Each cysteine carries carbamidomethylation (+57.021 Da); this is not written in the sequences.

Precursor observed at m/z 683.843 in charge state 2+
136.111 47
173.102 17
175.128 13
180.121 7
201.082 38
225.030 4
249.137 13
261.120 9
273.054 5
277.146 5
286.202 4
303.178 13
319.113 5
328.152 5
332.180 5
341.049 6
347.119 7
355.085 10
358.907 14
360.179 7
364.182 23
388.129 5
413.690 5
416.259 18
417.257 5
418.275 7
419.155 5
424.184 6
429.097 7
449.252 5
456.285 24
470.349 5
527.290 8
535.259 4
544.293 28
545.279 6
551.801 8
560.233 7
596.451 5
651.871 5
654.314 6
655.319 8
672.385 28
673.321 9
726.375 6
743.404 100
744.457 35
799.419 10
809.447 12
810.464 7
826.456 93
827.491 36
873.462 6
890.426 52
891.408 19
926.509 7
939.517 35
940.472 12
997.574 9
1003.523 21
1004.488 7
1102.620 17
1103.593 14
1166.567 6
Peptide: AEYLM[Oxidation]AQQLQR, probability 99%
Modified residues: oxidation on M5
Molecular formula: C58H95N17O19S
Calculated mass: 1365.6711 Da
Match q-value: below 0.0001
Taxon: Trichodesmium erythraeum
Measured neutral mass: 1365.671 Da
Stretches of unproven order: A1-E2, Q10-R11
Assigned peaks: b2 = 201.082 | y2 = 303.178 | int. AQQ = 328.152 | y3 = 416.259 | y3 isotope = 417.257 | int. YLM[Oxidation] = 424.184 | y4-NH3 = 527.290 | y4 = 544.293 | y5-NH3 = 655.319 | y5 = 672.385 | y6-NH3 = 726.375 | y6 = 743.404 | y7 = 890.426 | y8-CH4SO = 939.517 | y8 = 1003.523 | y9 = 1166.567

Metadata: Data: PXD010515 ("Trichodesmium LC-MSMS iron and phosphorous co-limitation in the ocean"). Derived from Trichodesmium erythraeum IMS101. Recorded for this sample: strain: IMS101. The peptides come from proteins digested with trypsin. Spectra from Orbitrap Fusion.